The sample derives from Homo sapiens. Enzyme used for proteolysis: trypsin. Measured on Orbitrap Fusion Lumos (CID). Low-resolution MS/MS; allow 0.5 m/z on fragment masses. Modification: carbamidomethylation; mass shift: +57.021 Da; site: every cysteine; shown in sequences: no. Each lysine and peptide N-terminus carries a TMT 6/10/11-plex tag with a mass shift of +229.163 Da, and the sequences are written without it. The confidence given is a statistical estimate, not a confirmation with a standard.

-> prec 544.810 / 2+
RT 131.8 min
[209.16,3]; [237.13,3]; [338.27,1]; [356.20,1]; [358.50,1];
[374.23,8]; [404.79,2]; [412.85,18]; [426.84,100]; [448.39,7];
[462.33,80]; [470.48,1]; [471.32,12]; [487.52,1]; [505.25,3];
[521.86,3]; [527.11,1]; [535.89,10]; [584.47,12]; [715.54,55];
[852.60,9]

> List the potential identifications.
IQIMHAF
Conf.: confident

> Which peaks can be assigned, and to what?
b5^2 = 426.84, b6^2 = 462.33, b4 = 715.54, b2 = 471.32, b3 = 584.47, parent-H2O^2 = 535.89, b5 = 852.60, y3 = 374.23, y2 = 237.13, y4 = 505.25, y3-H2O = 356.20

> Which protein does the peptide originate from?
Ubiquitin carboxyl-terminal hydrolase 48 (USP48, Q86UV5), residues 960 to 966.